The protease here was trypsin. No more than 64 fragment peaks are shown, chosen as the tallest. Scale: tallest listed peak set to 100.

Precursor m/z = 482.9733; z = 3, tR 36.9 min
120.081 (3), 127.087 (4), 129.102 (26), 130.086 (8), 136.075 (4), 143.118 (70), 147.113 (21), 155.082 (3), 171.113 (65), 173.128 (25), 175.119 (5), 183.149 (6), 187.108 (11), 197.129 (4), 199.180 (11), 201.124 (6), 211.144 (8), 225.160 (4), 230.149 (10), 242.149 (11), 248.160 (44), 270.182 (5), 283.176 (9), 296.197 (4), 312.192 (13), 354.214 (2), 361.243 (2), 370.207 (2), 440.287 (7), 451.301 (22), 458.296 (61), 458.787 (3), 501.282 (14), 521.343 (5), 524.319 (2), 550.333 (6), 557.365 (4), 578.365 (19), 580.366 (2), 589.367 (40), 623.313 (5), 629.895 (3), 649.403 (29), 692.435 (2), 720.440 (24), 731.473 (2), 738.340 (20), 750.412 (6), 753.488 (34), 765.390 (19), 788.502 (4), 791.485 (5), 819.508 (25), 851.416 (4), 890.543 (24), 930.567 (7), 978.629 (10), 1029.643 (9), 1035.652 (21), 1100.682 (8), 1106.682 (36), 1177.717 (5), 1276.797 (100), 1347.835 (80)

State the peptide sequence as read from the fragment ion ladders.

Precursor m/z 482.9733, charge 3+, neutral mass 1445.898 Da.

We read the y series from the C-terminus, starting from water plus a proton (19.018):
y1 147.113: +128.095 = K
y2 248.160: +101.047 = T
y3 361.243: +113.083 = L/I
y4 458.296: +97.053 = P
y5 557.365: +99.069 = V
y7 753.488: +196.123 = a gap that may be P + V (this step gives no order)
y9 978.629: +225.141 = a gap that may be K + P (this step gives no order)
y10 1035.652: +57.023 = G
y11 1106.682: +71.030 = A
y12 1177.717: +71.035 = A
y13 1276.797: +99.080 = V
y14 1347.835: +71.038 = A
Whole peptide (MH+) minus the last y ion: 99.07 = V

Series: b; read from: N-terminus; start: a proton (1.007):
b2 171.113: +170.106 = a gap that may be A + V, or G + L/I (this step gives no order)
b3 270.182: +99.069 = V
b(n) 890.543: +620.361 = a stretch that the mass alone does not identify

Sequence with mass gaps: VAVAAG(225.141 Da)(196.123 Da)VPLTK. L = Leu or Ile.

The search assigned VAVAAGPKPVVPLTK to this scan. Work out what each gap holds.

225.141: PK, 225.148 by calculation
196.123: PV, 196.121 by calculation
Calculated mass 1445.897 Da; observed 1445.898 Da.

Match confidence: very high, 99%
Marked peaks: int. GP-28 (127.09) | y1-18 (129.10) | y1-17 (130.09) | a2 (143.12) | y1 (147.11) | int. GP (155.08) | b2 (171.11) | int. PL-28 (183.15) | int. PV (197.13) | int. PL (211.14) | y2-18 (230.15) | int. AVA (242.15) | y2 (248.16) | b3 (270.18) | int. GPK (283.18) | int. PVV (296.20) | int. PLT (312.19) | int. AGPK (354.21) | y3 (361.24) | y4-18 (440.29) | y4 (458.30) | int. PKPVV (521.34) | y5 (557.37) | y12-18^2 (580.37) | y12^2 (589.37) | y13-18^2 (629.90) | y7 (753.49) | b10 (890.54) | y9 (978.63) | y10 (1035.65) | y11 (1106.68) | y12 (1177.72) | y13 (1276.80) | y14 (1347.84)